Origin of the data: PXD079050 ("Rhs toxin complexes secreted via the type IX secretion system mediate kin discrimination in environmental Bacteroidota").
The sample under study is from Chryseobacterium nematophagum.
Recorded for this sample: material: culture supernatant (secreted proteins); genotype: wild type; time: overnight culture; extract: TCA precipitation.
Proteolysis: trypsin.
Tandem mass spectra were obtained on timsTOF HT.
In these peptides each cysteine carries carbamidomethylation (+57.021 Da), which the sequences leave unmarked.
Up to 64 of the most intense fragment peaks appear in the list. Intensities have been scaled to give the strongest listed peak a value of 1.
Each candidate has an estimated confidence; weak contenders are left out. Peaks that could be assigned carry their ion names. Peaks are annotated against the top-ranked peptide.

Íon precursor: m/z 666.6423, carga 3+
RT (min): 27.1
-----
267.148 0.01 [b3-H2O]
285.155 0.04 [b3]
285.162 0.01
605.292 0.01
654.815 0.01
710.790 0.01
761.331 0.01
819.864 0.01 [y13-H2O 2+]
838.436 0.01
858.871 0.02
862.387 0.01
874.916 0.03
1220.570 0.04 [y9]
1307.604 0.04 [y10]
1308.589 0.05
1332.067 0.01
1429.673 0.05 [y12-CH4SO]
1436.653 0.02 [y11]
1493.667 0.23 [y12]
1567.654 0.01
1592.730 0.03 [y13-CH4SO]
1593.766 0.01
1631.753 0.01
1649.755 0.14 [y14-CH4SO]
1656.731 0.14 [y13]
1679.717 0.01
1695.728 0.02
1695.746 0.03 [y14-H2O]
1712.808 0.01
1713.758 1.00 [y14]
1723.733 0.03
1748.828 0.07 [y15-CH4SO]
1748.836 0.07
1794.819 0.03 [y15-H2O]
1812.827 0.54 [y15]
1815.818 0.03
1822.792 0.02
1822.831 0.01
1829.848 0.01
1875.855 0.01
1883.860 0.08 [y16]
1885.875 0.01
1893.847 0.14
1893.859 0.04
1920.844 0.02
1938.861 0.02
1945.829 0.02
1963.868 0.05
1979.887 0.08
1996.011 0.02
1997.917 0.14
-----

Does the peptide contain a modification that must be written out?
Yes, it is modified: oxidation on M15.

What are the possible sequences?
1) NAVGYGESHDEERLM[+15.9949]FK - 0.99